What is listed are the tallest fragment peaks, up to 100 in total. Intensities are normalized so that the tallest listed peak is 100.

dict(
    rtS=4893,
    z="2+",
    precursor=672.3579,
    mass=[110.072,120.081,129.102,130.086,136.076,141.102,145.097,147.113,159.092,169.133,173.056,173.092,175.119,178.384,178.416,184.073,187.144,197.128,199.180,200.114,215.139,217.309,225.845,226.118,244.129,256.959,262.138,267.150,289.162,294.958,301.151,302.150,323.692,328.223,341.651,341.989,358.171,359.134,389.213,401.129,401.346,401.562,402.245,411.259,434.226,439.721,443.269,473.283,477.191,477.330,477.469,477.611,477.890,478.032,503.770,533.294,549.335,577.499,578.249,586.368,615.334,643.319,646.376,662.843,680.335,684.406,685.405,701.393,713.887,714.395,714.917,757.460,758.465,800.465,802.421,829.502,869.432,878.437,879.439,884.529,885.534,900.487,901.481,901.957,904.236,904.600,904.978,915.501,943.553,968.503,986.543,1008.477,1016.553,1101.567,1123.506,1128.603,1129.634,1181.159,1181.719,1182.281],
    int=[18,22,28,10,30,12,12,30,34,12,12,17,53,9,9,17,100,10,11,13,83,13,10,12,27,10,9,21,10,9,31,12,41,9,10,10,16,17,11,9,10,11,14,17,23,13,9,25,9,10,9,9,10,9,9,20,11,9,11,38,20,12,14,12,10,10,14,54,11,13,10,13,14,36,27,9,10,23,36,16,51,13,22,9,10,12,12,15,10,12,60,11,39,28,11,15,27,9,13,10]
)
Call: K[+114.0429]DWVDLALNR
Conf.: 0.99
Chemical formula: C59H94N18O18 | Precursor mass error: +1.4 ppm | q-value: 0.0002 | Protein match: Uncharacterized conserved protein (A0A0F7SU80) | Position in protein: 547-556
Fragment assignments: 159.092 (imm W), 175.119 (y1+), 289.162 (y2+), 358.171 (b2+), 402.245 (y3+), 473.283 (y4+), 586.368 (y5+), 643.319 (b4+), 701.393 (y6+), 800.465 (y7+), 986.543 (y8+), 1101.567 (y9+)

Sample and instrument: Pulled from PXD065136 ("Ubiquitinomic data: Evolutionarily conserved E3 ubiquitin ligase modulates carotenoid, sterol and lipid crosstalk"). Organism of origin: Phaffia rhodozyma. The sample: strain: CBS 6938; material: cells; time: 12 h culture; extract: K-ε-GG ubiquitin remnant peptide enrichment. Proteins were subjected to digestion with trypsin. Instrument: Q Exactive HF-X (fragmentation by HCD).